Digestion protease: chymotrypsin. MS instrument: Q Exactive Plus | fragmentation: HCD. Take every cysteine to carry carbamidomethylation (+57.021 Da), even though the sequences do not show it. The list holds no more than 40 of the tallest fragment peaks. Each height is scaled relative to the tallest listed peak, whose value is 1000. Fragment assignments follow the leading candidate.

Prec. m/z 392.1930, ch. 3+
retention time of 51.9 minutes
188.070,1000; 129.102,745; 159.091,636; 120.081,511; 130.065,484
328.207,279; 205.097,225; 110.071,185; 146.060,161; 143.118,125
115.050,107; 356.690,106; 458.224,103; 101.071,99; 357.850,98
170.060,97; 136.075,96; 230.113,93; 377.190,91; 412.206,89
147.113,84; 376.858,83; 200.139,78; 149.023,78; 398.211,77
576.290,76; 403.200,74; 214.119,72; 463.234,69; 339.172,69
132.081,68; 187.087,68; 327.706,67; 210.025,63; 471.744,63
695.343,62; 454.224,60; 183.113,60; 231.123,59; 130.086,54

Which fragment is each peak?
205.097 y1, 115.050 b2, 214.119 b3, 695.343 b7, 412.206 b8²⁺, 187.087 y1-H2O, 576.290 b6-H2O, 339.172 b7-H2O²⁺, 403.200 b8-H2O²⁺, 101.071 imm Q, 110.071 imm H, 120.081 imm F, 159.091 imm W

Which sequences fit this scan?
{"GGVDKHTQFW": "firm, 99%"}

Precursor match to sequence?
That is an error of +0.4 ppm, since the calculated m/z is 392.1928.

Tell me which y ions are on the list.
y1.

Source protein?
ADP/ATP translocase 3 (SLC25A6, P12236), residues 101 to 110.

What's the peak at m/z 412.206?
Ion b8²⁺ is the peak at m/z 412.206: the first 8 residues (GGVDKHTQ), charge 2+.